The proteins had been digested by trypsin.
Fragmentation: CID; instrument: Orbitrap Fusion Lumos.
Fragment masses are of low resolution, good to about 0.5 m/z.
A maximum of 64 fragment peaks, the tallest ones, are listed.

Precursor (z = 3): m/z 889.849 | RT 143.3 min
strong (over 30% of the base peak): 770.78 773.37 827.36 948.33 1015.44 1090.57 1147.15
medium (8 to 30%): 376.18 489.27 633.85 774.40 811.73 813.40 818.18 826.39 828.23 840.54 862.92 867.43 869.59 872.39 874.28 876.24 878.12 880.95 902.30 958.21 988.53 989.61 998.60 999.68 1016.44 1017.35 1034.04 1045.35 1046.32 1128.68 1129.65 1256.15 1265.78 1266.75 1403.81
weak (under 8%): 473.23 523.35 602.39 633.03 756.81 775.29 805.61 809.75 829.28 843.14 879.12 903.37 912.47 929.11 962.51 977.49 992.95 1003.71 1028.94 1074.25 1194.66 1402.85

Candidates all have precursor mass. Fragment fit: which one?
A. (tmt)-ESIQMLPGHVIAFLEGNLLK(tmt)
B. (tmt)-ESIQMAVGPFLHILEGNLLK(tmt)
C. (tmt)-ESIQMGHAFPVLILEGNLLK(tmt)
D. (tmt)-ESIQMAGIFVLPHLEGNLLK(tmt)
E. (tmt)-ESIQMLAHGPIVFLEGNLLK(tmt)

(tmt)-ESIQMAVGPFLHILEGNLLK(tmt), option B. Matched b and y ions: 12 for A, 20 for B, 14 for C, 11 for D and 11 for E.

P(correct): 0.99
Annotated peaks: 376.18 -> y1, 489.27 -> y2, 602.39 -> y3, 770.78 -> b12^2 or y19^3, 773.37 -> y5, 774.40 -> y5 M+1, 811.73 -> y12^2, 827.36 -> b13^2, 840.54 -> y13^2, 872.39 -> b6-NH3, 880.95 -> y14-H2O^2, 902.30 -> y6, 903.37 -> y6 M+1, 948.33 -> b15^2, 988.53 -> b7, 989.61 -> b7 M+1, 1015.44 -> y7, 1016.44 -> y7 M+1, 1034.04 -> b17^2, 1045.35 -> b8, 1090.57 -> b18^2, 1128.68 -> y8, 1129.65 -> y8 M+1, 1265.78 -> y9, 1266.75 -> y9 M+1, 1402.85 -> b11